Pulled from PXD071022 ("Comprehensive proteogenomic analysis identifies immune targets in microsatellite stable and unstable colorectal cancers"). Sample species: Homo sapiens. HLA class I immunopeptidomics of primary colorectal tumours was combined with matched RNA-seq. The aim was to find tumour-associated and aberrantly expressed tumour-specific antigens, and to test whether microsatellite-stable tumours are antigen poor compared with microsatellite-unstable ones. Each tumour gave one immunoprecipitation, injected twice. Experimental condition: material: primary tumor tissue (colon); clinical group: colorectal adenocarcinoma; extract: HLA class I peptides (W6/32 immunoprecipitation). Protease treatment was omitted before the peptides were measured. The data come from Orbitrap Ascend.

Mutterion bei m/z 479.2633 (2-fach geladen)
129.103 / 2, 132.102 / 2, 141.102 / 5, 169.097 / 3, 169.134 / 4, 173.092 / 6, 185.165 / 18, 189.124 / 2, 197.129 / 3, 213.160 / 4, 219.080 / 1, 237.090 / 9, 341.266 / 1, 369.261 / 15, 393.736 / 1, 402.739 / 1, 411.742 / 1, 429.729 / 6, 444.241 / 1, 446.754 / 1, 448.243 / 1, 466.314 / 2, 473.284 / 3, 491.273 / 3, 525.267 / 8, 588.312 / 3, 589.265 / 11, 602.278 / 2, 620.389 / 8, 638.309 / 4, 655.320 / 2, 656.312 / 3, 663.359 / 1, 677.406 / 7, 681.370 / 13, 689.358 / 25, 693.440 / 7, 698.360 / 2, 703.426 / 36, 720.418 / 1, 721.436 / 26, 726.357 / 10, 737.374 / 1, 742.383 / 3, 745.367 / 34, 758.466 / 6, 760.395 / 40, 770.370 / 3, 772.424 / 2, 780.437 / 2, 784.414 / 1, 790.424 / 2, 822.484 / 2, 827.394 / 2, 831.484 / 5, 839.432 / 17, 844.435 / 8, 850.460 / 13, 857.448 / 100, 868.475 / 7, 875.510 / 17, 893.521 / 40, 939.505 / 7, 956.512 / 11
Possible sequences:
- LVRPPGTM(+15.99)A (confidence 99%)
Formula: C41H72N12O12S; Monoisotopic mass: 956.5113 Da; Explained intensity: 39%; Cleavages seen: 7 of 8; Protein: Cadherin-related family member 5 (CDHR5, Q9HBB8); Taxon: Homo sapiens; Measured neutral mass: 956.512 Da
Fragment annotation:
173.092,y2-CH4SO
185.165,a2
213.160,b2
219.080,y2-H2O
237.090,y2
341.266,a3
369.261,b3
466.314,b4
525.267,y6-CH4SO
589.265,y6
620.389,b6
681.370,y7-CH4SO
693.440,a7
703.426,b7-H2O
721.436,b7
745.367,y7
780.437,y8-CH4SO
844.435,y8
850.460,b8-H2O
868.475,b8